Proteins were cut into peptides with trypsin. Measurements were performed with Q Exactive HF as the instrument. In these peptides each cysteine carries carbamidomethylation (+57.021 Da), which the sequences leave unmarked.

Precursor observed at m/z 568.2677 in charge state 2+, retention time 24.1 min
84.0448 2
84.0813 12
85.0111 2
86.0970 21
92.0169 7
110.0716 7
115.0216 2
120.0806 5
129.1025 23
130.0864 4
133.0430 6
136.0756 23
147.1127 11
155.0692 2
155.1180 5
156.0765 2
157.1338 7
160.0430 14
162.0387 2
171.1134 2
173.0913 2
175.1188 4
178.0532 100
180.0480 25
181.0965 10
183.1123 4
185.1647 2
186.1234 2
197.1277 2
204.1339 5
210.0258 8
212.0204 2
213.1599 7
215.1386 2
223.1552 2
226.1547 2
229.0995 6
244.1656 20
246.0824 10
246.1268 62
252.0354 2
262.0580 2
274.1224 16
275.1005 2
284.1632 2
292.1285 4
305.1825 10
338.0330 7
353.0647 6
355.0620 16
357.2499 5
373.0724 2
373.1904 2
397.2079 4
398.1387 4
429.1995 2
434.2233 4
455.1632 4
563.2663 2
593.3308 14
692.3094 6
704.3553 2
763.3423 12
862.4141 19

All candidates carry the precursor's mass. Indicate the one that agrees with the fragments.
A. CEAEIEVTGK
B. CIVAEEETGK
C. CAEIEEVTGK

B
The b and y ion matches total 3 for A, 10 for B and 3 for C.

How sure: 99%
Fragment assignments: 84.0448 -> imm. E-H2O, 84.0813 -> imm. K-NH3, 86.0970 -> imm. L/I, 129.1025 -> y1-H2O+, 130.0864 -> y1-NH3+, 133.0430 -> a1+, 147.1127 -> y1+, 186.1234 -> y2-H2O+, 204.1339 -> y2+, 246.1268 -> a2+, 274.1224 -> b2+, 305.1825 -> y3+, 373.1904 -> b3+, 429.1995 -> internal-VAEE, 434.2233 -> y4+, 563.2663 -> y5+, 692.3094 -> y6+, 763.3423 -> y7+, 862.4141 -> y8+